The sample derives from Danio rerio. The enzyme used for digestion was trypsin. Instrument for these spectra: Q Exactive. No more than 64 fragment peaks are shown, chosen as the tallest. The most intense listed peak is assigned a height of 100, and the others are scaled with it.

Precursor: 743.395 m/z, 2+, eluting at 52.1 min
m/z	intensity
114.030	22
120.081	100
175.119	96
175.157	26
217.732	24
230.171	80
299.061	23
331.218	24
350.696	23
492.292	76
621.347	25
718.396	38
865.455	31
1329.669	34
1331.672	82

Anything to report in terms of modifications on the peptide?
Yes, it carries a TMT 6/10/11-plex tag on the N-terminus.

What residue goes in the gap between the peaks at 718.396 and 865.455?
The separation is 147.059, consistent with phenylalanine (F) at residue mass 147.068.

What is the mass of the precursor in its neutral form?
Taking the proton mass 1.00728 off the m/z and then multiplying by 2 gives 1484.775 Da.

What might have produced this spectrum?
- [TMT6plex]-TTQTGFEGFLR (prob. 99%)

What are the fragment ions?
- 120.081: F immonium
- 175.119: y1
- 230.171: whole tag
- 331.218: b1
- 492.292: y4
- 621.347: y5
- 718.396: b5
- 865.455: b6

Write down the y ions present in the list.
y1, y4 and y5.

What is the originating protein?
Uricase (uox, Q6DG85), residues 160 to 170.